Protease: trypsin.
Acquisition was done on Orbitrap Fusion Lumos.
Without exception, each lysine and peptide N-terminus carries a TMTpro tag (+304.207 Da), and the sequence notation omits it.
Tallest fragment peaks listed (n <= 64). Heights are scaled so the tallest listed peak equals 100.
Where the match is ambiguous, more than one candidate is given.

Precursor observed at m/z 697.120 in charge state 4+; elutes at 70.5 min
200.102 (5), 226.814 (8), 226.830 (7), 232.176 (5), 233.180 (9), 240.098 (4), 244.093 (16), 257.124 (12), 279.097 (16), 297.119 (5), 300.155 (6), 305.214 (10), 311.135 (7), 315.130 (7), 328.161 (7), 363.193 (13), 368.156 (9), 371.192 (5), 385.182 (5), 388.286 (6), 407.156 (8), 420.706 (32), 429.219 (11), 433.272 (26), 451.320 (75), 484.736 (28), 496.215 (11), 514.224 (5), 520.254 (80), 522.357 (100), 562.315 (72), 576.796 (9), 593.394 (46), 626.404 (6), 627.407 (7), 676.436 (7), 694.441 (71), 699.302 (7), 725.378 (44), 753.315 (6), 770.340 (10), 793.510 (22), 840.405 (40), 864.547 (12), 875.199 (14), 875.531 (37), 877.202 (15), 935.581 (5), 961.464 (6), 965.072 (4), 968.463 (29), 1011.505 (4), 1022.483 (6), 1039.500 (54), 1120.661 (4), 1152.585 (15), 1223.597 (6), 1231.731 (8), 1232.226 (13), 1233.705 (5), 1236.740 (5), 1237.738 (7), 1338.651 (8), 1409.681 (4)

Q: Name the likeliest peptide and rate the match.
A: QEYDQALADAQQANAAVTAAK (99%)

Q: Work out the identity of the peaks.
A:
451.320 y(1)
522.357 y(2)
593.394 y(3)
694.441 y(4)
793.510 y(5)
864.547 y(6)
935.581 y(7)
1120.661 y(9)
433.272 b(1)
562.315 b(2)
725.378 b(3)
840.405 b(4)
968.463 b(5)
1039.500 b(6)
1152.585 b(7)
1338.651 b(9)
1409.681 b(10)
676.436 y(4)-H2O
1022.483 b(6)-NH3
1011.505 a(6)
200.102 internal-QA
244.093 internal-DQ
257.124 internal-QQ
279.097 internal-YD
300.155 internal-LAD
315.130 internal-DQA
328.161 internal-AQQ
371.192 internal-ALAD
385.182 internal-QANA
407.156 internal-YDQ
305.214 whole tag

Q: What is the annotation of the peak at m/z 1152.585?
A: m/z 1152.585 is due to b(7), that is, the first 7 residues (QEYDQAL), charge 1+.

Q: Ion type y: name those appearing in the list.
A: y1, y2, y3, y4, y5, y6, y7 and y9.

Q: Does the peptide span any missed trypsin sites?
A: It has none.